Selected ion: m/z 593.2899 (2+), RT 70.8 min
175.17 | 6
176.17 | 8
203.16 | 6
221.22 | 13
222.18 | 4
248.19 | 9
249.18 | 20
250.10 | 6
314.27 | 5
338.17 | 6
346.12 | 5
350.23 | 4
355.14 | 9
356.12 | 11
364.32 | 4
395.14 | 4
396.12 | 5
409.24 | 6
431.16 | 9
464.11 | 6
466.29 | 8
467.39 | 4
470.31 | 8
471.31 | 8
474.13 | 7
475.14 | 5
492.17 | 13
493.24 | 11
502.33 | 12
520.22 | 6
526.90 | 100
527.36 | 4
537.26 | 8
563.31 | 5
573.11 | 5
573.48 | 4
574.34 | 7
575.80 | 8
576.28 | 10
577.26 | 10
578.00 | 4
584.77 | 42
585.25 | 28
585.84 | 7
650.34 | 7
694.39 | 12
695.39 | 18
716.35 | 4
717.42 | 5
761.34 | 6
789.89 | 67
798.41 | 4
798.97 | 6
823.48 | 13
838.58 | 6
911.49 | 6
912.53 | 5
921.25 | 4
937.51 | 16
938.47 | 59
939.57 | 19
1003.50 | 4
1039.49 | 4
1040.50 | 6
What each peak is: 938.47 [b9] | 584.77 [prec-H2O++] | 249.18 [b2] | 939.57 [b9 13C] | 937.51 [y9] | 221.22 [a2] | 492.17 [b5] | 694.39 [y6] | 248.19 [y2] | 466.29 [y4] | 474.13 [b5-H2O] | 346.12 [b3-H2O] | 563.31 [a6] | 395.14 [y3] | 1039.49 [b10] | 364.32 [b3]
Candidate: FTDGAVEAFTK
Estimated probability: 99%
Chemical formula: C54H80N12O18 | Calculated monoisotopic mass: 1184.5714 Da | Error: -5.1 ppm | Share of listed intensity explained: 32% | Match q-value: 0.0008

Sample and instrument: The sample comes from Prymnesium parvum. Sample details: strain: 12B1; material: lyophilized cell pellet; extract: tryptic peptides (urea/SDS lysate). Cleaved with trypsin. Instrument used: Orbitrap Fusion. Fragmentation used: CID. Low-resolution MS/MS; allow 0.5 m/z on fragment masses.